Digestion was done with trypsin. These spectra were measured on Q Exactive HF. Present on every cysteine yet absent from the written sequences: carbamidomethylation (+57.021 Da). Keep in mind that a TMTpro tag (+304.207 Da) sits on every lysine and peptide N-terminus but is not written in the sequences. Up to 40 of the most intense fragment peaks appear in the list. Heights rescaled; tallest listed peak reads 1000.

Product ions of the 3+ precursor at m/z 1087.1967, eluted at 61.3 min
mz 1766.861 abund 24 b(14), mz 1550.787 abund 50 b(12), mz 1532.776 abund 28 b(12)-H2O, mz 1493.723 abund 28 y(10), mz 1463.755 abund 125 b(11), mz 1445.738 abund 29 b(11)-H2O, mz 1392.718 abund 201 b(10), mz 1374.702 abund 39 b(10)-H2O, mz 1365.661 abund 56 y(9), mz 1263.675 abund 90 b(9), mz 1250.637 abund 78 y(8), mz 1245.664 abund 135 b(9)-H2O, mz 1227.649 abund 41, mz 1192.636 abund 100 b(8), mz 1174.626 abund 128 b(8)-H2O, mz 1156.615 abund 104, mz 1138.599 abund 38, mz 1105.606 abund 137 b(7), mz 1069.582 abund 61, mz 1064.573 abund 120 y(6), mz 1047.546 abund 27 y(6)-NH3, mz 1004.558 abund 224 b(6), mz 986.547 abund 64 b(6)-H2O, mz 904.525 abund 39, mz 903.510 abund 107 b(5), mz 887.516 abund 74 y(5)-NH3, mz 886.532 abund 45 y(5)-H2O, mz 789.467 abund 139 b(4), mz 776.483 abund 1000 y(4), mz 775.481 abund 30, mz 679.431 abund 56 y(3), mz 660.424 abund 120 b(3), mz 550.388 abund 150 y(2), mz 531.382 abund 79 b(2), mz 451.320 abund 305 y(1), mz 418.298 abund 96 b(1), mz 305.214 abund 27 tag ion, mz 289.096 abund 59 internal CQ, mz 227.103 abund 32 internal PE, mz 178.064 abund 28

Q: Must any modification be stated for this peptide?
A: No modification to report.

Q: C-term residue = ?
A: Lysine (K).

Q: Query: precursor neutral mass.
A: Evaluating 3 × (m/z − 1.00728) gives 3258.568 Da.

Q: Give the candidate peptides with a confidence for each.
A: ILEENTTSAEASSEQDGECQPEVK
Confidence: 99%

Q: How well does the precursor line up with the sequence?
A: A theoretical m/z of 1087.1971 puts the error at -0.4 ppm.

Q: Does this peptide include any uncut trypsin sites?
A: No, none.

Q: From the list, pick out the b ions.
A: b1, b2, b3, b4, b5, b6, b7, b8, b9, b10, b11, b12 and b14.